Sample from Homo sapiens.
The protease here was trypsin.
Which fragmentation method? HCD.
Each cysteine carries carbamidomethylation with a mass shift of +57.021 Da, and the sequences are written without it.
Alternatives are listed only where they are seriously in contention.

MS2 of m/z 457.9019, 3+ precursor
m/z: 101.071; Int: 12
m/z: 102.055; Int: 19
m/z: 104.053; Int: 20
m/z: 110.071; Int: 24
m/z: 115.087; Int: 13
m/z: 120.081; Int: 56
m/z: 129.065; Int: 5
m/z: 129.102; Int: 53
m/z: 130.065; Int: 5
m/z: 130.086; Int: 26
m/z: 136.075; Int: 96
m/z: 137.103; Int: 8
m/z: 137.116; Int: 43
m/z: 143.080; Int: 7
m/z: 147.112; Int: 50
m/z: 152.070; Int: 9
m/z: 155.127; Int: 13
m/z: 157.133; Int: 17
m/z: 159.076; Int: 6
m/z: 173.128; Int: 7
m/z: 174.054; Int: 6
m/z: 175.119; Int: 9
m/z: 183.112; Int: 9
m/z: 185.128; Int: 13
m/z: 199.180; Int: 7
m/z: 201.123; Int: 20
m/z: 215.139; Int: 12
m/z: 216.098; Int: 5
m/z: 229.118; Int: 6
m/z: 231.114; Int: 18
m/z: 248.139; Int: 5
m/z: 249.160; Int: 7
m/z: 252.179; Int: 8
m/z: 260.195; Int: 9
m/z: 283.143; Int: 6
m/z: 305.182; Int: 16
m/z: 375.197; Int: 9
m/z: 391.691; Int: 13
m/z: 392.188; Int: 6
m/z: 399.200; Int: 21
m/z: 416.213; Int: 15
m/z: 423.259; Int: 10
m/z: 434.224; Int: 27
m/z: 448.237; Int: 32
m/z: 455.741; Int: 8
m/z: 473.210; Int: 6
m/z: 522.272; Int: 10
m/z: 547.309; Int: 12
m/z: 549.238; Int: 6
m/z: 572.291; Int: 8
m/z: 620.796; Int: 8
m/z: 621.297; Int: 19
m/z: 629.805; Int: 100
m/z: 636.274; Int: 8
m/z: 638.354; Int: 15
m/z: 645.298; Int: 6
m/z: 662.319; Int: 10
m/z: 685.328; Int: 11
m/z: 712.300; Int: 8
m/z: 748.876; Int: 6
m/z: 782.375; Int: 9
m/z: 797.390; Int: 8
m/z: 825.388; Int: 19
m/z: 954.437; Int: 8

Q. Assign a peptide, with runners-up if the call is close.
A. LN[Deamidated]RYNYIEGTK (high)

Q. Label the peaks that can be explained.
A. y1 at 147.112, y3 at 305.182, y4 at 434.224, y5 at 547.309, y9++ at 572.291, y10++ at 629.805, b2 at 229.118, b5 at 662.319, b6 at 825.388, y1-H2O at 129.102, y1-NH3 at 130.086, y4-H2O at 416.213, y10-H2O++ at 620.796, y10-NH3++ at 621.297, b5-NH3 at 645.298, a2 at 201.123, a6 at 797.390, int. GT at 159.076, int. N[Deamidated]RYN at 549.238, immonium E at 102.055, immonium Y at 136.075